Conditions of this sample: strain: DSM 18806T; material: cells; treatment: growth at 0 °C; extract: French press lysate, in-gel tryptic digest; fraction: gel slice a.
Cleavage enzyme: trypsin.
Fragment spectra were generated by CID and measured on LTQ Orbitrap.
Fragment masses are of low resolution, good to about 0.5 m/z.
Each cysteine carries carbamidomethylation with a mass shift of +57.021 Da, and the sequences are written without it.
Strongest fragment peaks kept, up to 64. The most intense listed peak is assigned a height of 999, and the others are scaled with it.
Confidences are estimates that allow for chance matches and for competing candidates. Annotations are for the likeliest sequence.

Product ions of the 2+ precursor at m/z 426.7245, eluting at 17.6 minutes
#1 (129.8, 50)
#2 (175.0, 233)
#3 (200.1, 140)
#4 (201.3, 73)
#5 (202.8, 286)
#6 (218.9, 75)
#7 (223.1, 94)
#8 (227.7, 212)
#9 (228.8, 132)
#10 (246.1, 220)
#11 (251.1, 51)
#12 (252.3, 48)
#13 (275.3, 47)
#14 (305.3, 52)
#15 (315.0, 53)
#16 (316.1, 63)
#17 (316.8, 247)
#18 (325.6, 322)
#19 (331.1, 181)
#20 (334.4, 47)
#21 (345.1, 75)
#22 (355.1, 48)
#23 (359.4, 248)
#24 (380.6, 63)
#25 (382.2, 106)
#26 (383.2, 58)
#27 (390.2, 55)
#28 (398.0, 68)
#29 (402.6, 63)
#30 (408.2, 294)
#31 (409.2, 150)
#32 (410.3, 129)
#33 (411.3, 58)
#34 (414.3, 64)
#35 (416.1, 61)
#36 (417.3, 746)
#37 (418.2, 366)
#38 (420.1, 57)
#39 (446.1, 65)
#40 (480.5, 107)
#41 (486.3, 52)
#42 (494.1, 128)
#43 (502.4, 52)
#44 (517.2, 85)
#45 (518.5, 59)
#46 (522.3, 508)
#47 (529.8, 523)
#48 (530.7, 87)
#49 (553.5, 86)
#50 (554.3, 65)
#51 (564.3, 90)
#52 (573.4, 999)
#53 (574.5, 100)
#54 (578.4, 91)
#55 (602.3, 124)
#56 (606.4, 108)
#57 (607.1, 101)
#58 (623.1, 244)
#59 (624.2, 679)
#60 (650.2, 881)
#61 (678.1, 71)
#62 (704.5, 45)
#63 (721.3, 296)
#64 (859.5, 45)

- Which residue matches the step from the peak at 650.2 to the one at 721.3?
  Gap of 71.1 observed, consistent with residue mass 71.0 for alanine (A).

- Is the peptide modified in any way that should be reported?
  The answer is no.

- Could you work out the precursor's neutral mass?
  The calculation (m/z − 1.00728) × 2 returns 851.434 Da.

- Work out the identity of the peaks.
  - y2+ +AR, 246.1
- y3+ +L, 359.4
- y4+ +Y, 522.3
- y5+ +Q, 650.2
- y5++, 325.6
- y6+ +A, 721.3
- b2+ +MA, 202.8
- b3+ +Q, 331.1
- b4+ +Y, 494.1
- b5+ +L, 607.1
- b6+ +A, 678.1
- y1+ or a2+, 175.0
- p-H2O++, 417.3

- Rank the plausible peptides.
  MAQYLAR
Certainty: 0.99
Close rivals: none found

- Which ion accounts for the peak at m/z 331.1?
  The identity of the m/z 331.1 peak is b3+: the first 3 residues (MAQ), charge 1+.

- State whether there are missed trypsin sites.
  None present.

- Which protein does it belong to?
  DNA polymerase III PolC-type (polC, A0A2T5IK89), residues 175 to 181.